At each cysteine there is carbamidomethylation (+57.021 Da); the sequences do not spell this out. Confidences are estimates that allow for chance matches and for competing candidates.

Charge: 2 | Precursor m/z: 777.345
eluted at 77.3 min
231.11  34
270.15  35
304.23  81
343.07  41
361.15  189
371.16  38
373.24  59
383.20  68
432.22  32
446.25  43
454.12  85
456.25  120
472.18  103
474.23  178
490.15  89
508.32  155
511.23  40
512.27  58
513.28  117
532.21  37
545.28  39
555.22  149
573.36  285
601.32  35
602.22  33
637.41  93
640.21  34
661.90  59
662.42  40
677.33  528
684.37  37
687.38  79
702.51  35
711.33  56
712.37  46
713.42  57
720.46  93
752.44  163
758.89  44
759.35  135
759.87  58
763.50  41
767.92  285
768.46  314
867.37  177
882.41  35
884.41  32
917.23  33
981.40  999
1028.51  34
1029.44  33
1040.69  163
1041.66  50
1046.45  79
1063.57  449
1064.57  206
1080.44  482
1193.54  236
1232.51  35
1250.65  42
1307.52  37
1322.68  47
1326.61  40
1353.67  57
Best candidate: SICLVNDDEGFER - very high
Backbone bonds with an ion: 9 of 12; Protein match: enoyl-[acyl-carrier-protein] reductase (AB1Y20_017248, A0AB34JLX0); Protein positions: 399-411; Taxon: Prymnesium parvum; Measured neutral mass: 1552.675 Da; Stretches of unproven order: S1-I2, G10-F11, E12-R13
Fragment ions: 304.23 y2, 343.07 b3-H2O, 361.15 b3, 446.25 a4, 456.25 b4-H2O, 474.23 b4, 508.32 y4, 545.28 a5, 555.22 b5-H2O, 573.36 b5, 637.41 y5, 677.33 y11 2+, 687.38 b6, 752.44 y6, 768.46 prec-H2O 2+, 867.37 y7, 981.40 y8, 1028.51 b9-H2O, 1046.45 b9, 1080.44 y9, 1193.54 y10, 1232.51 b11-H2O, 1250.65 b11, 1353.67 y11

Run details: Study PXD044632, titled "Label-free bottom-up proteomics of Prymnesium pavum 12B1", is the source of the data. Source species: Prymnesium parvum. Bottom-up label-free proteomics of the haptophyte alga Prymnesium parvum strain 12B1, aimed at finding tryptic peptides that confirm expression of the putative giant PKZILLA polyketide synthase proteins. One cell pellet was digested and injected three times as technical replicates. Sample conditions: strain: 12B1; material: lyophilized cell pellet; extract: tryptic peptides (urea/SDS lysate). The protease used was trypsin. The mass spectrometer used was Orbitrap Fusion, with CID as the fragmentation method. Fragments were measured at unit resolution, so match them within 0.5 m/z.